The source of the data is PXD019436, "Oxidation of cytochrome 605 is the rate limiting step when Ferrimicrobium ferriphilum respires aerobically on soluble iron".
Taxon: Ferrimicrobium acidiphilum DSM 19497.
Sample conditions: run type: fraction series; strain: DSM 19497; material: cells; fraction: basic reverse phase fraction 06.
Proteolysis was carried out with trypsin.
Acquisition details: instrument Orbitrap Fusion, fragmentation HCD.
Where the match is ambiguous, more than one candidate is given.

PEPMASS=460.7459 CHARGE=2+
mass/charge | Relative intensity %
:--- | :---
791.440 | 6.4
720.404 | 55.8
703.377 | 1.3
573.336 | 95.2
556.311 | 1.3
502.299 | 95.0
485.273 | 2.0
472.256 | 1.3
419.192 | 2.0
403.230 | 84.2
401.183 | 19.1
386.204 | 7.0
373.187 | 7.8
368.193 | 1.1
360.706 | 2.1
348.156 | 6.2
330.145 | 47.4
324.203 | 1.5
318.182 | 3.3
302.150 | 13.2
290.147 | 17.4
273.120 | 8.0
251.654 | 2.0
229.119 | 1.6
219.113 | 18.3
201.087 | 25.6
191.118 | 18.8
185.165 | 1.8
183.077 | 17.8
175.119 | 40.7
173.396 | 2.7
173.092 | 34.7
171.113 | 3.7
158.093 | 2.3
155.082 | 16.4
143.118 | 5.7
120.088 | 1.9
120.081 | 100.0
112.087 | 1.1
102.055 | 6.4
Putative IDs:
1. EAFAVLDR, 0.99
Formula: C41H65N11O13; Calculated mass: 919.4763 Da; Bonds covered: 7 of 7; Measured neutral mass: 919.477 Da; Stretches of unproven order: none
Ion assignments: 175.119 [y1] | 290.147 [y2] | 403.230 [y3] | 502.299 [y4] | 251.654 [y4^2] | 573.336 [y5] | 720.404 [y6] | 360.706 [y6^2] | 791.440 [y7] | 201.087 [b2] | 348.156 [b3] | 419.192 [b4] | 158.093 [y1-17] | 273.120 [y2-17] | 386.204 [y3-17] | 485.273 [y4-17] | 556.311 [y5-17] | 703.377 [y6-17] | 183.077 [b2-18] | 330.145 [b3-18] | 401.183 [b4-18] | 102.055 [a1] | 173.092 [a2] | 143.118 [internal-AV-28] | 171.113 [internal-AV] | 191.118 [internal-AF-28] | 219.113 [internal-AF] | 229.119 [internal-LD] | 318.182 [internal-FAV] | 112.087 [Imm-R-17] | 120.081 [Imm-F]